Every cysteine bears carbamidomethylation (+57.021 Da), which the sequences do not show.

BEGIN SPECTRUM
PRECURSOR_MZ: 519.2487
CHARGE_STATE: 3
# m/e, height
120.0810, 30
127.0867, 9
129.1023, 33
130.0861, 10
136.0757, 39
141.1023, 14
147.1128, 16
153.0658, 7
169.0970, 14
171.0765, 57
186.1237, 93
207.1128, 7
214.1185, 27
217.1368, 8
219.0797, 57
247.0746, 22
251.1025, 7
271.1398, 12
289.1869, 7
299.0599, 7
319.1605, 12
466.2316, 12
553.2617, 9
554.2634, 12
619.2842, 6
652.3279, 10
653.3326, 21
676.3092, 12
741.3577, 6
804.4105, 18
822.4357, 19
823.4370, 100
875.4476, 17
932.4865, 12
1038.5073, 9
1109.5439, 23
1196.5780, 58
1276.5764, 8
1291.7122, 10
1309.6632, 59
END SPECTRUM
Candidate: DMLSAYAKEEEAAK, very strong, 99%
Modified residues: none
Precursor mass error: +0.4 ppm
Share of listed intensity explained: 42%
Backbone bonds with an ion: 9 of 13
From protein: Ribosomal protein L19 (NEMVEDRAFT_v1g248539, A7T1P0)
Protein's organism: Nematostella vectensis
Precursor neutral mass: 1554.724 Da
Marked peaks:
| m/z | ion |
|---|---|
| 129.10 | y(1)-H2O |
| 130.09 | y(1)-NH3 |
| 136.08 | immonium Y |
| 147.11 | y(1) |
| 219.08 | a(2) |
| 247.07 | b(2) |
| 289.19 | y(3) |
| 676.31 | y(6) |
| 804.41 | y(7) |
| 875.45 | y(8) |
| 1038.51 | y(9) |
| 1109.54 | y(10) |
| 1196.58 | y(11) |
| 1309.66 | y(12) |

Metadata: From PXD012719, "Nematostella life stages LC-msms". organism=Nematostella vectensis. Protein digestion was performed with trypsin. Source instrument: Q Exactive. Fragment m/z values are singly charged equivalents where a charge could be assigned, and as recorded otherwise.